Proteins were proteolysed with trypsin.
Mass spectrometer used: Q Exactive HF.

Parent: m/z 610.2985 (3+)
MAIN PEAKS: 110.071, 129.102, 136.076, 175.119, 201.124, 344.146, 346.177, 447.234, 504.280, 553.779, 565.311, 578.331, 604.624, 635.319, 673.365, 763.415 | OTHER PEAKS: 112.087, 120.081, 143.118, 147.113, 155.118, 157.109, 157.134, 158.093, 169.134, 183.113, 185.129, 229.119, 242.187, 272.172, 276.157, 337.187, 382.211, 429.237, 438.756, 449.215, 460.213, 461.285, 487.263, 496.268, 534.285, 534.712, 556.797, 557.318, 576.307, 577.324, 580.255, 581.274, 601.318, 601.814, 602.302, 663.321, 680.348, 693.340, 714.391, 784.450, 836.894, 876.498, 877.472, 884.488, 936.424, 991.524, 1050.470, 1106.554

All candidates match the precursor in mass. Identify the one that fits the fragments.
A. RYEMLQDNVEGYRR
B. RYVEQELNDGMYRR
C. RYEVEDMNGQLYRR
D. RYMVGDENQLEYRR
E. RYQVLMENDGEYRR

Option A. Number of matched b and y ions: 10 for A, 2 for B, 3 for C, 2 for D and 3 for E.

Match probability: 99%
Fragment matches:
ion	m/z
y1	175.12
y4(2+)	276.16
y5	680.35
y7(2+)	447.23
y13(2+)	836.89
b3	449.22
b4	580.26
b5	693.34
b7	936.42
b8	1050.47
y1-18	157.11
y1-17	158.09
y4-17	534.29
y5-17	663.32
prec-17(3+)	604.62
imm R-17	112.09
imm Y	136.08